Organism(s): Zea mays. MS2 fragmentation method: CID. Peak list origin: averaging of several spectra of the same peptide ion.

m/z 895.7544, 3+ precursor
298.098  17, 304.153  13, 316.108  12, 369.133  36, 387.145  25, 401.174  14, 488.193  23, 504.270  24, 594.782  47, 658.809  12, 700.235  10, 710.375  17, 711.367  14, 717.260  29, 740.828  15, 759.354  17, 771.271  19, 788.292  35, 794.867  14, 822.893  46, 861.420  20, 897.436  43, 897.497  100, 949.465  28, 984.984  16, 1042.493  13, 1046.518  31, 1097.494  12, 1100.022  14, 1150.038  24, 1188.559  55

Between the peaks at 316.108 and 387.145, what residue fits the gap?
Gap 71.037: alanine (A), residue mass 71.037.

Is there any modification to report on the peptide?
Yes. Reportable: acetylation on the N-terminus.

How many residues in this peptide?
It has 25 residues.

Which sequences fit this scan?
(+42.01)-ADSATNDAPLVASNQPTEEEVTVER - 99%

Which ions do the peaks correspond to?
  298.098 b3-H2O
  304.153 y2
  316.108 b3
  369.133 b4-H2O
  387.145 b4
  401.174 int(ASNQ)
  488.193 b5
  504.270 y4
  594.782 y10 2+
  658.809 y11 2+
  700.235 b7-NH3
  717.260 b7
  759.354 y13 2+
  771.271 b8-NH3
  788.292 b8
  794.867 y14 2+
  861.420 y7
  949.465 y17 2+
  984.984 y18 2+
  1042.493 y19 2+
  1097.494 b11
  1150.038 y21 2+
  1188.559 y10

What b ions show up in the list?
b3, b4, b5, b7, b8 and b11.

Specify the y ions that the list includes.
y2, y4, y7, y10, y11, y13, y14, y17, y18, y19 and y21.